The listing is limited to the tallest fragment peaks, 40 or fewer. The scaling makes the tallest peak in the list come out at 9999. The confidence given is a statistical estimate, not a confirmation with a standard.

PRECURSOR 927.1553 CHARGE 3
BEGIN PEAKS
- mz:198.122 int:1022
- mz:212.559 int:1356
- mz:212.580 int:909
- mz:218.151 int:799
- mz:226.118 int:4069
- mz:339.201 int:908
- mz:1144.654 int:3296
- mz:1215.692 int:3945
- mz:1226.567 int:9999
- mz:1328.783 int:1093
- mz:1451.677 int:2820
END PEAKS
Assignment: [Gln->pyro-Glu]-QISAEREATGAEPQIAAQTEIVDKLK
Match confidence: 0.60
Next best: something unlisted (prob. 0.40)
Measured neutral mass: 2778.444 Da
Annotated peaks: 1144.65: y10, 1215.69: y11 +A, 1328.78: y12 +I, 1226.57: b12, 1451.68: b14 +PQ, 198.12: internal-PQ-28, 226.12: internal-PQ, 339.20: internal-PQI

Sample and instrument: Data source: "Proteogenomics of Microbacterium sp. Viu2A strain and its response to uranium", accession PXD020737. The sample was sourced from Microbacterium sp. Experimental condition: strain: Viu2A. Peptides were produced with trypsin as the protease. The measurements were made on Q Exactive HF.